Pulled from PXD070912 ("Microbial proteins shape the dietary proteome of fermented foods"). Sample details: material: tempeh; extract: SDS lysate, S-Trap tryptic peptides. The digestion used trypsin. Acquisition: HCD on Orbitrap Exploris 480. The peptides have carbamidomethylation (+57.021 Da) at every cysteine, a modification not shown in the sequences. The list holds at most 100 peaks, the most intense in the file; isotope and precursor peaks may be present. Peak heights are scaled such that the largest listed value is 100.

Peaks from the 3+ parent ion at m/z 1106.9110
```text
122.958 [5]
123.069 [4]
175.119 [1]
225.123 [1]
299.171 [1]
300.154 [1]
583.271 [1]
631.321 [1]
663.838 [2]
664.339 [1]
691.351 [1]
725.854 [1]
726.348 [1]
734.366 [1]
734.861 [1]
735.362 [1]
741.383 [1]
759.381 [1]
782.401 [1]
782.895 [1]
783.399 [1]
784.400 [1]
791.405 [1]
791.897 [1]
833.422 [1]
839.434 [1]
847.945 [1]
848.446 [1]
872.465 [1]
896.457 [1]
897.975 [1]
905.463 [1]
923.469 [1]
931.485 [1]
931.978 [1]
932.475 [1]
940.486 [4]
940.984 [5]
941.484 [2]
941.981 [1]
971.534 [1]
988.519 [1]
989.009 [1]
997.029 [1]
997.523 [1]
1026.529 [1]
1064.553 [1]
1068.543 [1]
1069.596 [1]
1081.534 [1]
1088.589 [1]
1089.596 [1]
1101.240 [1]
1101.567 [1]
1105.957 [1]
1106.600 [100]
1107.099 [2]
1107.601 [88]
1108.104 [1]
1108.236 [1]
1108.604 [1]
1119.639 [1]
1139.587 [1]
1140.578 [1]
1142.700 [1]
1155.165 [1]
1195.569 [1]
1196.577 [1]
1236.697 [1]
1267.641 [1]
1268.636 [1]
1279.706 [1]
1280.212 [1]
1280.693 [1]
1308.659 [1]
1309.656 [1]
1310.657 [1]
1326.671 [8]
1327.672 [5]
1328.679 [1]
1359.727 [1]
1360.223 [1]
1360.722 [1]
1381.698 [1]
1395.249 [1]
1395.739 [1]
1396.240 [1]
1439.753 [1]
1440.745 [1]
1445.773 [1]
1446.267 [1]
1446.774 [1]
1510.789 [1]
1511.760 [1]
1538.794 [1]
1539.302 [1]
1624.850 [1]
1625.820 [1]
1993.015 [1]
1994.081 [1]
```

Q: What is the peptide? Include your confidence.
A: TNDRPSIGNLAGANSLLNALPEEVIQHTFNL
Match probability: 0.99
Other possibilities: none found

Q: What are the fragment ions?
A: 631.321 [y5], 759.381 [y6], 872.465 [y7], 971.534 [y8], 1326.671 [y11], 663.838 [y11^2], 1439.753 [y12], 1510.789 [y13], 1624.850 [y14], 1026.529 [y18^2], 784.400 [b7], 1068.543 [b10], 1139.587 [b11], 1267.641 [b13], 1381.698 [b14], 691.351 [b14^2], 734.861 [b15^2], 791.405 [b16^2], 847.945 [b17^2], 940.486 [b19^2], 997.029 [b20^2], 1280.693 [b25^2], 1308.659 [y11-18], 1309.656 [y11-17], 1359.727 [y26-17^2], 725.854 [b15-18^2], 726.348 [b15-17^2], 782.401 [b16-18^2], 782.895 [b16-17^2], 839.434 [b17-17^2], 896.457 [b18-17^2], 931.485 [b19-18^2], 931.978 [b19-17^2], 988.519 [b20-17^2], 299.171 [internal-NLA], 664.339 [y11^2 M+1], 735.362 [b15^2 M+1], 783.399 [b16-17^2 M+1], 848.446 [b17^2 M+1], 932.475 [b19-17^2 M+1], 940.984 [b19^2 M+1], 941.484 [b19^2 M+2], 941.981 [b19^2 M+3], 997.523 [b20^2 M+1], 1268.636 [b13 M+1], 1310.657 [y11-17 M+1], 1327.672 [y11 M+1], 1328.679 [y11 M+2], 1360.223 [y26-17^2 M+1], 1360.722 [y26-17^2 M+2], 1440.745 [y12 M+1]

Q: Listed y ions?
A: y5, y6, y7, y8, y11, y12, y13, y14 and y18.